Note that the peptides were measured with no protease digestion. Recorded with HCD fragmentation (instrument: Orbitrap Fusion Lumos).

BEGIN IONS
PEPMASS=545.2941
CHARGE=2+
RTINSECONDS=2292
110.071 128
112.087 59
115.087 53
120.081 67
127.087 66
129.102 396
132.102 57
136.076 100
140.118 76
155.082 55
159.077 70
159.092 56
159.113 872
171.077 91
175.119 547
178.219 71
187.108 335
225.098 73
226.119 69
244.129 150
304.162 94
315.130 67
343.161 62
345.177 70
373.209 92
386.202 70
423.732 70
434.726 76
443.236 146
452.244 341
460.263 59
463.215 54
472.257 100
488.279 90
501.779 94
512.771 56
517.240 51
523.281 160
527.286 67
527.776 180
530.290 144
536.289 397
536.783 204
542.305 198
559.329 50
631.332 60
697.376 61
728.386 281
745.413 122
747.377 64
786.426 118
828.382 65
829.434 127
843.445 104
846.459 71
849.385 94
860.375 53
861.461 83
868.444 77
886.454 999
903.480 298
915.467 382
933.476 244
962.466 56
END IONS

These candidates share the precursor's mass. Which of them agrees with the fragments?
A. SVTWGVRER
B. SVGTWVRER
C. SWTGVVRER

(B)
Matched b and y ions stand at 10 for A, 16 for B and 7 for C.

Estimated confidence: confident
Marked peaks: 112.087 = imm. R-NH3, 159.077 = internal GT, 159.092 = imm. W, 159.113 = a2, 175.119 = y1, 187.108 = b2, 226.119 = b3-H2O, 244.129 = b3, 304.162 = y2, 345.177 = b4, 373.209 = y5(2+), 423.732 = y6(2+), 443.236 = y3-NH3, 452.244 = y7(2+), 460.263 = y3, 501.779 = y8(2+), 536.289 = precursor-H2O(2+), 536.783 = precursor-NH3(2+), 542.305 = y4-NH3, 559.329 = y4, 728.386 = y5-NH3, 745.413 = y5, 786.426 = b7, 829.434 = y6-NH3, 846.459 = y6, 886.454 = y7-NH3, 903.480 = y7, 915.467 = b8